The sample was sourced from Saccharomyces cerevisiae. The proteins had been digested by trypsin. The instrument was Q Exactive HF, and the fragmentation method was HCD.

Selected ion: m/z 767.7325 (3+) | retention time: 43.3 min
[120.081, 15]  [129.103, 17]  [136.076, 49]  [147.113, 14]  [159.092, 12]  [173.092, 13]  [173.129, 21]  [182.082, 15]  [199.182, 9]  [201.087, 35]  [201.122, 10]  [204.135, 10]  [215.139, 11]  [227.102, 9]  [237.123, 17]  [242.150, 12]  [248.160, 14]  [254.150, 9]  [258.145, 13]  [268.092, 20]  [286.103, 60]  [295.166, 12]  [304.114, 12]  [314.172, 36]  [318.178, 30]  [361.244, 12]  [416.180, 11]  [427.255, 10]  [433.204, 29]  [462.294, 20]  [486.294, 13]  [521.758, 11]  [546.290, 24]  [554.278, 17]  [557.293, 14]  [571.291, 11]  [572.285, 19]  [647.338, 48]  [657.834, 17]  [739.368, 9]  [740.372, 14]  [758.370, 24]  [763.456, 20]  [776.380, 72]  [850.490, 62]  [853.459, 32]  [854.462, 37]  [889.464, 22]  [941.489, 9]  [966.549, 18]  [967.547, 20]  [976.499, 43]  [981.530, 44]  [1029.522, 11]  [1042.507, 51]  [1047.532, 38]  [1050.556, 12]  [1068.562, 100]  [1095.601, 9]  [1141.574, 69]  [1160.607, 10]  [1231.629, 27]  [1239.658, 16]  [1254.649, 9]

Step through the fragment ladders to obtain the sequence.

The precursor has m/z 767.7325 and charge 3+, which gives a neutral mass of 2300.176 Da.

y series from the C-terminal end, starting value H2O + H+ (19.018):
y1 147.113: +128.095 = K
y2 204.135: +57.022 = G
y3 318.178: +114.043 = N
y4 433.204: +115.026 = D
y5 546.290: +113.086 = L/I
y6 647.338: +101.048 = T
y7 776.380: +129.042 = E
y8 889.464: +113.084 = L/I
y9 976.499: +87.035 = S
y10 1047.532: +71.033 = A
y11 1160.607: +113.075 = L/I
From the last y ion to the whole peptide (MH+): 1140.58 = a gap, left open

Series: b; read from: N-terminus; start: a proton (1.007):
b2 201.087: +200.080 = possibly A + E (order not shown)
b3 314.172: +113.085 = L/I
b4 427.255: +113.083 = L/I
b? 1042.507: +615.252 = a gap, left open
b? 1141.574: +99.067 = V
b? 1254.649: +113.075 = L/I

Sequence with mass gaps: {200.080}LL{615.252}VLASLETLDNGK. L stands for leucine or isoleucine, which have the same mass.

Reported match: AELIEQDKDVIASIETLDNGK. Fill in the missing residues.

AE weighs 200.080, for the gap of 200.080.
EQDKD weighs 615.250, for the gap of 615.252.
Its calculated mass is 2300.175 Da, and the precursor gives 2300.176.

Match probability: 99%
Identified fragments:
129.103 y1-H2O
147.113 y1
173.092 a2
173.129 int SI-CO
201.087 b2
201.122 int SI
204.135 y2
215.139 int TL
314.172 b3
318.178 y3
416.180 y4-NH3
427.255 b4
433.204 y4
521.758 b9++
546.290 y5
571.291 b10++
647.338 y6
758.370 y7-H2O
776.380 y7
889.464 y8
976.499 y9
1029.522 y10-H2O
1042.507 b9
1047.532 y10
1141.574 b10
1160.607 y11
1254.649 b11